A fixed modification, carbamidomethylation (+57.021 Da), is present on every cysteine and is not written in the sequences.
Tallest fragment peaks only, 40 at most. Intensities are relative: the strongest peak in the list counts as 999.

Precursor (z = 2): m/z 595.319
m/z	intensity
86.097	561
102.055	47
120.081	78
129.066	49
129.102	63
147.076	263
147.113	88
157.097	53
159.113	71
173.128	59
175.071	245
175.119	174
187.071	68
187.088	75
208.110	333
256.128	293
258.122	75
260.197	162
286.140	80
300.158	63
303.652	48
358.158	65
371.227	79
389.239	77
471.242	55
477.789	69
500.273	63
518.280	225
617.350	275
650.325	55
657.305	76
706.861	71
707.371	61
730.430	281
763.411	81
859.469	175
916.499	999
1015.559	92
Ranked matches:
- SSVGEIVEELK | 99%
Intensity explained: 76%; Backbone bonds with an ion: 9 of 10; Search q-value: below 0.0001; Protein match: NAD(P) transhydrogenase subunit beta (RAM_10635, A0A9R0NU13); Location: 450-460; Species: Amycolatopsis mediterranei; Measured neutral mass: 1188.623 Da; Stretches of unproven order: none
Ions assigned: 86.097 is imm(L/I), 102.055 is imm(E), 129.102 is y1-H2O, 147.076 is a2, 147.113 is y1, 157.097 is internal VG, 175.071 is b2, 187.071 is internal GE, 256.128 is b3-H2O, 260.197 is y2, 286.140 is internal VGE, 300.158 is internal GEI, 358.158 is internal VEE, 371.227 is y3-H2O, 389.239 is y3, 471.242 is internal EIVE, 500.273 is y4-H2O, 518.280 is y4, 617.350 is y5, 730.430 is y6, 859.469 is y7, 916.499 is y8, 1015.559 is y9

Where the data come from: Organism: Amycolatopsis mediterranei S699. Sample details: material: cells. Proteins were digested with trypsin. The mass spectrometer used for acquisition was Q Exactive.